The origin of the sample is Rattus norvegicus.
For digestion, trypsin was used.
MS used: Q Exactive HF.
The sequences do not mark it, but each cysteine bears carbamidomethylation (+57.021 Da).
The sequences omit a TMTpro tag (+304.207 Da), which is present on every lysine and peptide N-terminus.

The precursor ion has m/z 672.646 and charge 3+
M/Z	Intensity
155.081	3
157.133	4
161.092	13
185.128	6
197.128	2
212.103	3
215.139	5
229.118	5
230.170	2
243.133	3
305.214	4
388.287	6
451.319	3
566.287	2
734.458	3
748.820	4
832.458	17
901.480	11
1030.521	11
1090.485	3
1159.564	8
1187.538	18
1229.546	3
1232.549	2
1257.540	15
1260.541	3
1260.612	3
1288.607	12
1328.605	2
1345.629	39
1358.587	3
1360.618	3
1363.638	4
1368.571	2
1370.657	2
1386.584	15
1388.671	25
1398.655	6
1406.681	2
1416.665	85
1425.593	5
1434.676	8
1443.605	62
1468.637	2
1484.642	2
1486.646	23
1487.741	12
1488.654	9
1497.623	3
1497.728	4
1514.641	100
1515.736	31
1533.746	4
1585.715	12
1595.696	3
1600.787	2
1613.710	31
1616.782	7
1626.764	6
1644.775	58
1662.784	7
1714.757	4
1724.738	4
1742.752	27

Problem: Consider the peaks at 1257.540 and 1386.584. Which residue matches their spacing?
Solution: The spacing comes out at 129.044. That corresponds to glutamate (E), residue mass 129.043.

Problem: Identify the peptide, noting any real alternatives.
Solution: ANRADS[+79.9663]EEEGAVELAA 0.99

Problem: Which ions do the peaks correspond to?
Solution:
y2 +AA 161.092
b5 832.458
b8 +S[+79.9663]EE 1257.540
b9 +E 1386.584
b10 +G 1443.605
b11 +A 1514.641
b12 +V 1613.710
b13 +E 1742.752
b6-H3PO4 901.480
b7-H3PO4 1030.521
b8-H3PO4 1159.564
b9-H3PO4 1288.607
b9-H2O 1368.571
b10-H3PO4 1345.629
b10-H2O 1425.593
b11-H3PO4 1416.665
b11-NH3 1497.623
b11-H2O²⁺ 748.820
b12-H3PO4 1515.736
b12-H2O 1595.696
b13-H3PO4 1644.775
b13-H2O 1724.738
a8 1229.546
a9 1358.587
a11 1486.646
a12 1585.715
a13 1714.757
internal LA-CO 157.133
internal LA 185.128
internal EL-CO 215.139
internal VE 229.118
internal EL 243.133
tag ion 305.214

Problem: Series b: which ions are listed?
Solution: b5, b8, b9, b10, b11, b12 and b13.

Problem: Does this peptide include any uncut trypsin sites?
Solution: 1 left uncut: after R3.

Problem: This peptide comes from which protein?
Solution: Cytoplasmic dynein 1 intermediate chain 1 (Dync1i1, Q63100), residues 628 to 643 (not unique: other genes encoding it, 1).